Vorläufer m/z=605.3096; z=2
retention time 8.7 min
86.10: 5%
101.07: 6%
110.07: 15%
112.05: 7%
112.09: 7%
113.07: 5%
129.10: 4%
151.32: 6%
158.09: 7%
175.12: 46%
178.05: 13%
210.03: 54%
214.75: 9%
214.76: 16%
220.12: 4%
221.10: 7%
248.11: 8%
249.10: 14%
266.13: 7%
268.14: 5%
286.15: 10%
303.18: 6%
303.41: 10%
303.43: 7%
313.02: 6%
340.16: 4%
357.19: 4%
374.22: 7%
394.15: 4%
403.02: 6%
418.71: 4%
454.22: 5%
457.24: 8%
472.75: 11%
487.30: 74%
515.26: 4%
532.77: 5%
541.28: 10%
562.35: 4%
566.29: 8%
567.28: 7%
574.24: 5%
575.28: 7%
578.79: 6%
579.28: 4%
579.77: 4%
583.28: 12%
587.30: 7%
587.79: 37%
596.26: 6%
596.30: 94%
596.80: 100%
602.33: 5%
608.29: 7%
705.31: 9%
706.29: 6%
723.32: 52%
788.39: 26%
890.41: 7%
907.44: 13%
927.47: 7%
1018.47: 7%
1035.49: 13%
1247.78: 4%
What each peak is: 175.12 is y1, 303.18 is y2, 374.22 is y3, 487.30 is y4, 602.33 is y5, 788.39 is y7, 472.75 is y8++, 541.28 is y9++, 266.13 is b2, 608.29 is b5, 723.32 is b6, 418.71 is b7++, 907.44 is b8, 454.22 is b8++, 1035.49 is b9, 158.09 is y1-NH3, 286.15 is y2-NH3, 357.19 is y3-NH3, 927.47 is y8-NH3, 532.77 is y9-NH3++, 248.11 is b2-H2O, 249.10 is b2-NH3, 705.31 is b6-H2O, 706.29 is b6-NH3, 890.41 is b8-NH3, 1018.47 is b9-NH3, 101.07 is a1, 596.30 is parent-H2O++, 596.80 is parent-NH3++, 86.10 is imm(L/I), 110.07 is imm(H), 112.09 is imm(R-NH3)
Proposed sequence: QHRGEDLAQR
ID confidence: 99%
Modifications: none
Chemical formula: C48H80N20O17
Intensity explained: 67%
Bond coverage: 8 of 9
Organism: Candidatus Nitrospira
Measured neutral mass: 1208.605 Da
Residues whose order the peaks leave open: G4-E5

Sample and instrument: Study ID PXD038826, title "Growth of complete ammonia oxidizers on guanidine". Species of origin: Candidatus Nitrospira inopinata. Protease for the digest: trypsin. The fragmentation method was HCD, and the measurements were made on Q Exactive HF.